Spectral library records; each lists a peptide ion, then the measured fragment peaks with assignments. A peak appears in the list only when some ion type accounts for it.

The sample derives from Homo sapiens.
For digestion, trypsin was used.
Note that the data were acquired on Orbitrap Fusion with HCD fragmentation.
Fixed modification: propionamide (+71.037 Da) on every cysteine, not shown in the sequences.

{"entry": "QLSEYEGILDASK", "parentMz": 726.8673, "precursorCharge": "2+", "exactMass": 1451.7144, "peaks": [[101.07, 22, "a1"], [102.06, 31, "immonium E"], [129.10, 36, "y1-H2O"], [130.09, 19, "y1-NH3"], [136.08, 42, "immonium Y"], [147.11, 31, "y1"], [187.07, 10, "int. EG"], [189.09, 13, "int. SE-CO"], [199.07, 35, "int. SE-H2O"], [214.16, 100, "a2"], [216.14, 10, "y2-H2O"], [217.08, 30, "int. SE"], [224.14, 25, "b2-H2O"], [225.12, 20, "b2-NH3"], [229.12, 10, "int. LD"], [234.15, 28, "y2"], [242.15, 28, "b2"], [265.12, 10, "int. EY-CO"], [293.11, 11, "int. EY"], [305.18, 46, "y3"], [312.15, 16, "b3-NH3"], [329.18, 10, "b3"], [420.21, 27, "y4"], [440.21, 14, "b4-H2O"], [533.29, 26, "y5"], [703.40, 40, "y7"], [832.43, 26, "y8"], [995.50, 28, "y9"], [1106.53, 12, "y10-H2O"], [1211.57, 35, "y11"]]}
Confidence in the match: near certain

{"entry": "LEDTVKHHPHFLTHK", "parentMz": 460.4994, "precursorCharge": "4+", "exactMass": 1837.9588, "peaks": [[129.10, 100, "y1-H2O"], [130.09, 34, "y1-NH3"], [147.11, 29, "y1"], [215.14, 35, "a2"], [243.13, 12, "b2"], [266.16, 17, "y2-H2O"], [284.17, 13, "y2"], [385.22, 11, "y3"], [440.25, 14, "y7^2+"], [627.36, 9, "y5-H2O"], [645.37, 20, "y5"], [782.44, 9, "y6"], [861.47, 9, "y7-H2O"], [879.48, 25, "y7"]]}
Confidence in the match: near certain

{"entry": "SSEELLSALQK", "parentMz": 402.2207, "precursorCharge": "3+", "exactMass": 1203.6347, "peaks": [[84.05, 6, "immonium E-H2O"], [84.08, 5, "immonium K-NH3"], [86.10, 100, "immonium L/I"], [101.07, 7, "immonium Q"], [102.06, 9, "immonium E"], [129.10, 7, "y1-H2O"], [130.09, 4, "y1-NH3"], [131.08, 8, "int. SA-CO"], [147.08, 6, "a2"], [147.11, 6, "y1"], [157.06, 4, "b2-H2O"], [159.08, 6, "int. SA"], [175.07, 8, "b2"], [199.07, 3, "int. SE-H2O"], [217.08, 4, "int. SE"], [241.08, 4, "int. EE-H2O"], [242.15, 7, "int. LQ"], [257.16, 7, "y2-H2O"], [258.14, 11, "y2-NH3"], [259.09, 10, "int. EE"], [272.16, 4, "int. LSA"], [275.17, 8, "y2"], [286.10, 7, "b3-H2O"], [304.11, 4, "b3"], [346.12, 4, "int. SEE"], [354.17, 3, "int. EEL-H2O"], [372.18, 3, "int. EEL"], [388.26, 9, "y3"], [415.15, 4, "b4-H2O"], [433.16, 12, "b4"], [459.29, 7, "y4"], [546.24, 4, "b5"], [546.33, 19, "y5"]]}
Confidence in the match: near certain